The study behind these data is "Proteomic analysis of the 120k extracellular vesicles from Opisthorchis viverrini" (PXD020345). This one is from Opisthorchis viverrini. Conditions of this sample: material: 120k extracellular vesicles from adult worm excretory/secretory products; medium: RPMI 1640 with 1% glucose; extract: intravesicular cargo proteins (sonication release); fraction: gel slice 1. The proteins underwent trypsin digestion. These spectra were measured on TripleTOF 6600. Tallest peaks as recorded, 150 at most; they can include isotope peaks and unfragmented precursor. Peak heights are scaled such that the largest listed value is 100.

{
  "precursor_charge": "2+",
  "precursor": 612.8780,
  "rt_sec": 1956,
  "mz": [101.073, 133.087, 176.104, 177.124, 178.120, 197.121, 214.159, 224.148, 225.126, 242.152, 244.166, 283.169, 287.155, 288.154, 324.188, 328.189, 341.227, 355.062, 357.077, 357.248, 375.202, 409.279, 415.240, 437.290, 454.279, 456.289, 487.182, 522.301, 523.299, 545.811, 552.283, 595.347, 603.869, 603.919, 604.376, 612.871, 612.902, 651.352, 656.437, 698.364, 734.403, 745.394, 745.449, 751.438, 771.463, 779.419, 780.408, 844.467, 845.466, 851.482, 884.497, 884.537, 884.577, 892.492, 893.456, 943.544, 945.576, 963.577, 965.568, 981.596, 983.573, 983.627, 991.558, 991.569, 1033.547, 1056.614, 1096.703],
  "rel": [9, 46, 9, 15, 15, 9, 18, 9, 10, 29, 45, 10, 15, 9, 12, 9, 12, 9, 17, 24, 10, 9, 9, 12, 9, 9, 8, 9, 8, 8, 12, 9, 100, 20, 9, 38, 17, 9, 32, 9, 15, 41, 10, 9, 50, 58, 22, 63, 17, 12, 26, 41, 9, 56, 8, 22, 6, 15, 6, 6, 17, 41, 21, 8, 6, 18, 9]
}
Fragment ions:
244.166 y2
357.248 y3
656.437 y6
771.463 y7
884.537 y8
983.627 y9
1096.703 y10
242.152 b2
341.227 b3
981.596 b9
224.148 b2-H2O
225.126 b2-NH3
324.188 b3-NH3
437.290 b4-NH3
751.438 b7-H2O
851.482 b8-NH3
963.577 b9-H2O
101.073 a1
214.159 a2
603.869 p-H2O++
328.189 internal VLD
604.376 p-H2O++ M+1
Suggested sequence: QLVLDSLVLPK
Posterior probability: 99%
Matched intensity: 40% | Observed mass: 1223.741 Da | Residues the ladder does not order: S6-V8, P10-K11